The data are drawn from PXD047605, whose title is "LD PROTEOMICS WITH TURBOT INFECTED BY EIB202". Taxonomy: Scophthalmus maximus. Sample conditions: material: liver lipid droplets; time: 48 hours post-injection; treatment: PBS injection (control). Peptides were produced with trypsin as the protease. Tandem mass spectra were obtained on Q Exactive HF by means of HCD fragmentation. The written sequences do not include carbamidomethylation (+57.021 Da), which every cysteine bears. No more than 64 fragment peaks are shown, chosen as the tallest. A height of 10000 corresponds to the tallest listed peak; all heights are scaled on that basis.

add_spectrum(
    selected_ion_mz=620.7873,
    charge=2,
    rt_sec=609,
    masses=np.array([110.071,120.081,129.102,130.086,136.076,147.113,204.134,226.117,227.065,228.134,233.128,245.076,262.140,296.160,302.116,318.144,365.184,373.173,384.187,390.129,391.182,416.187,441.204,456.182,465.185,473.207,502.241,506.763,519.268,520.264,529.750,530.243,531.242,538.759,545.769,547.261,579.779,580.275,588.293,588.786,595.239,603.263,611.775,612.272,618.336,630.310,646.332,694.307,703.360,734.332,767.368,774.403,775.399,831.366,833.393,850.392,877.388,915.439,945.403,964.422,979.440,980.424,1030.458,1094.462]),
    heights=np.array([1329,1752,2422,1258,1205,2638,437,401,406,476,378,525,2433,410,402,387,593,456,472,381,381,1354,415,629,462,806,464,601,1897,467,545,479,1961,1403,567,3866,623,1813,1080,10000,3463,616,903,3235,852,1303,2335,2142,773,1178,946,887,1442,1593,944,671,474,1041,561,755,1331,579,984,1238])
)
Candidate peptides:
1. (-17.03)-QALNHVGM(+15.99)EDK (prob. 0.99)
Calculated monoisotopic mass: 1239.5554 Da
Error: +3.8 ppm
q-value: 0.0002
Assigned peaks: y1 147.113, y2 262.140, y3 391.182, y5 595.239, y6 694.307, y7 831.366, y7²⁺ 416.187, y8 945.403, y8²⁺ 473.207, y9²⁺ 529.750, b3 296.160, b5 547.261, b6 646.332, b8 850.392, b10 1094.462, y1-H2O 129.102, y1-NH3 130.086, y3-H2O 373.173, y5-CH4SO 531.242, y6-CH4SO 630.310, y7-CH4SO 767.368, y7-CH4SO²⁺ 384.187, b10-CH4SO 1030.458, a5 519.268, a6 618.336, precursor-CH4SO²⁺ 588.786, precursor-H2O²⁺ 611.775, precursor-NH3²⁺ 612.272, internal-ED-H2O 227.065, internal-LN 228.134, internal-ED 245.076, immonium H 110.071